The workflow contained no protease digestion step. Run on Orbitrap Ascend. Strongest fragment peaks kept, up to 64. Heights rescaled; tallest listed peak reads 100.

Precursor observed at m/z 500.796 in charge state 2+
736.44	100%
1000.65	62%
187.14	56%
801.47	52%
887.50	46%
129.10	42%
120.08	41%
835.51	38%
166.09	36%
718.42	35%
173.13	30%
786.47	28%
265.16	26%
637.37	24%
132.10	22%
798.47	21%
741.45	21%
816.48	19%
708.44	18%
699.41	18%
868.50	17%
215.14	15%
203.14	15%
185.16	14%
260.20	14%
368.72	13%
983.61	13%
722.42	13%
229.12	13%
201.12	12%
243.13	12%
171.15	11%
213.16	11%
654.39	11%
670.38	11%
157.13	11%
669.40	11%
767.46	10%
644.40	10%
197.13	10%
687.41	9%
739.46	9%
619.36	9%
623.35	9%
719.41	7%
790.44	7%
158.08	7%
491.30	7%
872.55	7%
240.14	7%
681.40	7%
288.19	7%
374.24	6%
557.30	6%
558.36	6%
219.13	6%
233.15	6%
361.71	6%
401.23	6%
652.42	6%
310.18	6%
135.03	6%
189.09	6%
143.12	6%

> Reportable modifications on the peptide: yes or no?
Nope.

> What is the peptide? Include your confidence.
LPKNPSVVF
Chance of being right: 0.99

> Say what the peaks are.
F immonium 120.08
y1 166.09
y2 265.16
b6-H2O 2+ 310.18
b7 2+ 368.72
b6-H2O 619.36
internal PKNPSV 623.35
b6 637.37
a7 708.44
b7-H2O 718.42
b7-NH3 719.41
b7 736.44
y7 790.44
b8 835.51
y8 887.50

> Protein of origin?
Protein furry homolog-like (FRYL, O94915), residues 2375 to 2383.

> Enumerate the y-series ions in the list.
y1, y2, y7 and y8.

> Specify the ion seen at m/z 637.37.
Peak at m/z 637.37, assigned b6: the first 6 residues (LPKNPS), charge 1+.